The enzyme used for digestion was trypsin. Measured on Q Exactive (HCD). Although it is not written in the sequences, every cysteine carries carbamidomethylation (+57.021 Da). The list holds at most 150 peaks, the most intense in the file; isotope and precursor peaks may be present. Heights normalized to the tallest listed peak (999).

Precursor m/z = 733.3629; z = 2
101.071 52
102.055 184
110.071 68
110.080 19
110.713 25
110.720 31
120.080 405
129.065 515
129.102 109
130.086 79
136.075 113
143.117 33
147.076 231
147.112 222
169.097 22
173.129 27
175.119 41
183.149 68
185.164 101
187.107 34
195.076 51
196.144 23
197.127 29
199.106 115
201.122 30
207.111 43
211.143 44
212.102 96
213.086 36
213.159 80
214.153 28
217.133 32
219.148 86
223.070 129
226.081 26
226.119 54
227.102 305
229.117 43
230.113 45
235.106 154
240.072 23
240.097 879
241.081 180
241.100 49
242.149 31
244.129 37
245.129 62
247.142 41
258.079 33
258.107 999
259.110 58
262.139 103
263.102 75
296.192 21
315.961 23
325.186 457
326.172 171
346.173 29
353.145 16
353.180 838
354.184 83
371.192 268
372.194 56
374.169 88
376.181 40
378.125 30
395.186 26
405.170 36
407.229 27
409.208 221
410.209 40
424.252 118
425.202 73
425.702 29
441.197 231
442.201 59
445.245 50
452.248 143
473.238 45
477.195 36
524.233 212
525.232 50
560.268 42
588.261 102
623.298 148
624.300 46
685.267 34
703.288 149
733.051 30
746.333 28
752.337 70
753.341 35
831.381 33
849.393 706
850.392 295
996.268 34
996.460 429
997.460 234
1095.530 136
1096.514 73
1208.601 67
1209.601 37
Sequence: EQIVFPEVDFDK
How sure: near certain
PTMs: none
Calculated mass: 1464.7137 Da
Explained intensity: 77%
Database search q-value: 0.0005
Observed mass: 1464.711 Da
Order not shown by the fragments: E1-Q2
Peak annotations: 147.11 = y1 +K, 262.14 = y2 +D, 409.21 = y3 +F, 524.23 = y4 +D, 623.30 = y5 +V, 752.34 = y6 +E, 849.39 = y7 +P, 425.20 = y7^2+, 996.46 = y8 +F, 1095.53 = y9 +V, 1208.60 = y10 +I, 258.11 = b2 +EQ, 371.19 = b3 +I, 129.10 = y1-H2O, 130.09 = y1-NH3, 244.13 = y2-H2O, 831.38 = y7-H2O, 240.10 = b2-H2O, 241.08 = b2-NH3, 353.18 = b3-H2O, 452.25 = b4-H2O, 102.06 = a1, 230.11 = a2, 185.16 = int(IV-CO), 199.11 = int(PE-CO), 201.12 = int(EV-CO), 213.16 = int(IV), 214.15 = int(QI-CO), 217.13 = int(FP-CO), 219.15 = int(VF-CO), 227.10 = int(PE), 229.12 = int(EV), 235.11 = int(DF-CO), 242.15 = int(QI), 245.13 = int(FP), 247.14 = int(VF), 263.10 = int(DF), 326.17 = int(PEV), 374.17 = int(FPE), 378.13 = int(DFD), 441.20 = int(PEVD), 473.24 = int(VFPE), 477.20 = int(VDFD), 588.26 = int(PEVDF), 703.29 = int(PEVDFD), 101.07 = imm Q, 120.08 = imm F, 241.10 = b2-H2O 13C, 259.11 = b2 13C, 354.18 = b3-H2O 13C, 372.19 = b3 13C, 410.21 = y3 13C, 425.70 = y7^2+ 13C, 442.20 = int(PEVD) 13C, 525.23 = y4 13C, 624.30 = y5 13C, 753.34 = y6 13C, 850.39 = y7 13C, 997.46 = y8 13C, 1209.60 = y10 13C